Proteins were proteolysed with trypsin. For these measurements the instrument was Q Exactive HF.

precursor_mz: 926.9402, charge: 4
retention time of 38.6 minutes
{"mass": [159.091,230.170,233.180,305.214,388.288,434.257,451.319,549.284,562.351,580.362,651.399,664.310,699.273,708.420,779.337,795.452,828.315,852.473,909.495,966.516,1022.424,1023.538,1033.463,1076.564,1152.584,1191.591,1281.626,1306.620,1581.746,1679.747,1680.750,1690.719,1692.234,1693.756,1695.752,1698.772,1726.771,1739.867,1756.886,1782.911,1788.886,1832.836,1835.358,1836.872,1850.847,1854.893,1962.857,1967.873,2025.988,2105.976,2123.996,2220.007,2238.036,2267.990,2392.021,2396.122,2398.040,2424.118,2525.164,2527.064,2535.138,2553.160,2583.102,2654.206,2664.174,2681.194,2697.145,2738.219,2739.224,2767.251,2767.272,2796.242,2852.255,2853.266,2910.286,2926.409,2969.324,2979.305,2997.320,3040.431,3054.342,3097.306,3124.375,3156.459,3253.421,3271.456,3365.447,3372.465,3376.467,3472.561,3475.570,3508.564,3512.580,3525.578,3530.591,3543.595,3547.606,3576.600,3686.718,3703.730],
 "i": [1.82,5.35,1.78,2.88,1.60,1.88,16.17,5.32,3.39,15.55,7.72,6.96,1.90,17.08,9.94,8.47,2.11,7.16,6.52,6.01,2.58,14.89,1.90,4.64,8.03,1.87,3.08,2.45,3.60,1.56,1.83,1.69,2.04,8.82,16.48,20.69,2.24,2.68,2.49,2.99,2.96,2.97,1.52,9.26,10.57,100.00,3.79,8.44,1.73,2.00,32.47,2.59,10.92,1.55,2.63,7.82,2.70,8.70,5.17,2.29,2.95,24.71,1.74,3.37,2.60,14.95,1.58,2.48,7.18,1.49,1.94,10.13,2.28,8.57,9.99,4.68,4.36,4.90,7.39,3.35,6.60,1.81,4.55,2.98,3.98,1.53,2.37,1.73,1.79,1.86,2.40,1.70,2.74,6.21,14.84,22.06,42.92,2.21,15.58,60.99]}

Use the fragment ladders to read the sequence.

The precursor appears at m/z 926.9402 with charge 4+; its neutral mass is 3703.732 Da.

y ladder from the C-terminus, baseline water + proton = 19.018:
y1 451.319: +432.301 = K(+304.21)
y2 580.362: +129.043 = E
y3 651.399: +71.037 = A
y4 708.420: +57.021 = G
y5 795.452: +87.032 = S
y6 852.473: +57.021 = G
y7 909.495: +57.022 = G
y8 966.516: +57.021 = G
y9 1023.538: +57.022 = G
y10 1152.584: +129.046 = E
y11 1281.626: +129.042 = E
y13 1581.746: +300.120 = a gap, perhaps H + Y, or N + W
y(n) 1850.847: +269.101 = an open gap
y(n) 2926.409: +1075.562 = an open gap
y(n) 3156.459: +230.050 = maybe D + D
Delta (MH+ - last y): 548.28 = a gap, perhaps D + E, or M(+15.99) + P, after taking off the terminal +304.21

b ladder, read from the N-terminal end, beginning with a proton (1.007):
b1 434.257: +433.250 = E with the terminal +304.21
b2 549.284: +115.027 = D
b3 664.310: +115.026 = D
b4 779.337: +115.027 = D
b6 1022.424: +243.087 = a gap, perhaps D + Q, or E + N, or G + W
b(n) 1739.867: +717.443 = an open gap
b(n) 1854.893: +115.026 = D
b(n) 2123.996: +269.103 = an open gap
b(n) 2238.036: +114.040 = N
b(n) 2424.118: +186.082 = W
b(n) 2553.160: +129.042 = E
b(n) 2739.224: +186.064 = a gap, perhaps W, or A + D, or E + G
b(n) 2796.242: +57.018 = G
b(n) 2853.266: +57.024 = G
b(n) 2910.286: +57.020 = G
b(n) 2997.320: +87.034 = S
b(n) 3054.342: +57.022 = G
Interval from the last b ion to the full peptide (MH+ less H2O): 632.39 = an open gap

Partial sequence: (tmtpro)-EDDD[243.087 Da][717.443 Da]D[269.103 Da]NWEEGGGGSGAEK(tmtpro).

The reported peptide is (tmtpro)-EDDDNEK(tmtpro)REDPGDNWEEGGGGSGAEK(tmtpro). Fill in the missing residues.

243.087 = NE (calculated 243.086)
717.443 = K(tmtpro)RE (calculated 717.446)
269.103 = PGD (calculated 269.101)
Total: 3703.729 Da calculated, 3703.732 Da from the precursor.

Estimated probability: 99%
Assigned peaks:
* 159.091 = Imm-W
* 305.214 = whole tag
* 434.257 = b1
* 451.319 = y1
* 549.284 = b2
* 562.351 = y2-H2O
* 580.362 = y2
* 651.399 = y3
* 664.310 = b3
* 699.273 = PGDNWE internal
* 708.420 = y4
* 779.337 = b4
* 795.452 = y5
* 852.473 = y6
* 909.495 = y7
* 966.516 = y8
* 1022.424 = b6
* 1023.538 = y9
* 1152.584 = y10
* 1281.626 = y11
* 1581.746 = y13
* 1679.747 = y14-NH3
* 1680.750 = y14-NH3 iso1
* 1739.867 = b9
* 1832.836 = y16-H2O
* 1836.872 = b10-H2O
* 1850.847 = y16
* 1854.893 = b10
* 2105.976 = b13-H2O
* 2123.996 = b13
* 2238.036 = b14
* 2396.122 = a15
* 2424.118 = b15
* 2525.164 = a16
* 2535.138 = b16-H2O
* 2553.160 = b16
* 2664.174 = b17-H2O
* 2739.224 = b18
* 2796.242 = b19
* 2853.266 = b20
* 2910.286 = b21
* 2926.409 = y22
* 2969.324 = a22
* 2979.305 = b22-H2O
* 2997.320 = b22
* 3054.342 = b23
* 3156.459 = y24